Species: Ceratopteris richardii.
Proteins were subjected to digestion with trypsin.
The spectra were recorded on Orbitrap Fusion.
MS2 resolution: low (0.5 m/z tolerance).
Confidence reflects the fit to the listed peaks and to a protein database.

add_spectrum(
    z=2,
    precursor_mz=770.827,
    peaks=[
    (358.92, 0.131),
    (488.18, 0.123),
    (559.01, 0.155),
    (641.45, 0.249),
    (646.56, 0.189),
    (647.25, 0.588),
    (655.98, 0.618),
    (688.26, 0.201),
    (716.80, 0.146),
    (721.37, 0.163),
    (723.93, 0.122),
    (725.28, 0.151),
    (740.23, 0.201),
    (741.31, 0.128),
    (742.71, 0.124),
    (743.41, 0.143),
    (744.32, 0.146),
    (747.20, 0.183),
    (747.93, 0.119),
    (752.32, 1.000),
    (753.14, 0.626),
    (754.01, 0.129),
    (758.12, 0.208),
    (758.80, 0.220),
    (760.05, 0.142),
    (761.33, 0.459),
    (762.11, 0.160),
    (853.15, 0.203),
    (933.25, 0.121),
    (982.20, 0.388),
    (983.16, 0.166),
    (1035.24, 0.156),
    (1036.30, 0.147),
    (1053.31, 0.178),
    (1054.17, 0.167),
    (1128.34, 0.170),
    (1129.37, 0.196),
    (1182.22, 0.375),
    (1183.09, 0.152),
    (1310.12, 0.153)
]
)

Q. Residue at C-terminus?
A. It is lysine (K).

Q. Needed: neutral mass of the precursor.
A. It is 1539.639 Da, since (m/z − 1.00728) × 2 gives that value.

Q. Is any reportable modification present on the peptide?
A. No, there is none to report.

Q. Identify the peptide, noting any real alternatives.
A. MVQEAEEFADEDK
Confidence: very high
Other candidates: none close

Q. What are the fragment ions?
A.
- y6, 723.93
- y7 +E, 853.15
- y8 +E, 982.20
- y9 +A, 1053.31
- y10 +E, 1182.22
- y11 +Q, 1310.12
- y11++, 655.98
- b3 +MVQ, 358.92
- b4 +E, 488.18
- b5 +A, 559.01
- b6 +E, 688.26
- b9 +EFA, 1035.24
- parent-H2O++, 761.33
- y8 isotope, 983.16
- y10 isotope, 1183.09

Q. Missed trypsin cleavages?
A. Count: 0.

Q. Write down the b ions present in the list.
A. b3, b4, b5, b6 and b9.

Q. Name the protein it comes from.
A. Luminal-binding protein 5 (KP509_15G052600, A0A8T2T3E3), residues 548 to 560.